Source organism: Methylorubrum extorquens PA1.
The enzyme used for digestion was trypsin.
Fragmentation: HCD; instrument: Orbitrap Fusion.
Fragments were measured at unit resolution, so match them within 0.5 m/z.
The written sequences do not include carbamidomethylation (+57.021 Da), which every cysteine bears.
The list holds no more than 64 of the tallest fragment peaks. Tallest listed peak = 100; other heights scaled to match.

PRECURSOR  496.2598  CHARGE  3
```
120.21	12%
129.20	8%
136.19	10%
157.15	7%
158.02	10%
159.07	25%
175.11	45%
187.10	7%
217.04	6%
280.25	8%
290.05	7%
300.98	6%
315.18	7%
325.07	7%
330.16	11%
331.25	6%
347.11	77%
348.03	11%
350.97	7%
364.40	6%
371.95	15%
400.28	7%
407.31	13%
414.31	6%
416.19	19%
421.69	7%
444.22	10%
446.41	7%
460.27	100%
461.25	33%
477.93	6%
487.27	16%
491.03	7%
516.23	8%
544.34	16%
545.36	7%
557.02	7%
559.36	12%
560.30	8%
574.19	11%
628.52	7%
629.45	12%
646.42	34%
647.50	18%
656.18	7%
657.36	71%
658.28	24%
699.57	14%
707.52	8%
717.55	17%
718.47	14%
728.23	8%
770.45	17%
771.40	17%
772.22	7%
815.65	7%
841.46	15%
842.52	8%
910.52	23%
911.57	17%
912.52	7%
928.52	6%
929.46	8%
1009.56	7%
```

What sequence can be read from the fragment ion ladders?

With a charge of 3+, the precursor at m/z 496.2598 amounts to 1485.758 Da as a neutral molecule.

y ladder from the C-terminus, baseline water + proton = 19.018:
y1 175.11: +156.09 = R
y2 290.05: +114.94 = D
y3 347.11: +57.06 = G
y4 460.27: +113.16 = L/I
y5 559.36: +99.09 = V
y6 646.42: +87.06 = S
y7 717.55: +71.13 = A
From the final y ion to the whole peptide (MH+): 769.21 = a gap of unknown composition

b-ion ladder, read starting at the N-terminus, from a single proton (1.007):
b(n) 416.19: +415.18 = a gap of unknown composition
b(n) 487.27: +71.08 = A
b(n) 544.34: +57.07 = G
b(n) 657.36: +113.02 = L/I
b(n) 770.45: +113.09 = L/I
b(n) 841.46: +71.01 = A
b(n) 928.52: +87.06 = S

From these steps alone: [gap 415.18]AGLLASVLGDR. I and L are not distinguished.

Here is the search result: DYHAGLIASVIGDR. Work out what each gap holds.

415.18: DYH, 415.149 by calculation
Calculated mass 1485.758 Da; observed 1485.758 Da.

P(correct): 99%
Ions assigned: imm. Y 136.19, y(1)-H2O 157.15, y(1) 175.11, y(5)^2+ 280.25, y(2) 290.05, y(3)-NH3 330.16, y(3) 347.11, b(3) 416.19, y(4) 460.27, y(4) iso1 461.25, b(4) 487.27, a(5) 516.23, b(5) 544.34, b(5) iso1 545.36, y(5) 559.36, y(6)-NH3 or a(6) 629.45, y(6) 646.42, y(6) iso1 647.50, b(6) 657.36, b(6) iso1 658.28, y(7) 717.55, b(7) 770.45, b(8) 841.46, b(8) iso1 842.52, b(9)-H2O 910.52, b(9)-H2O iso1 911.57, b(9) 928.52, b(10)-H2O 1009.56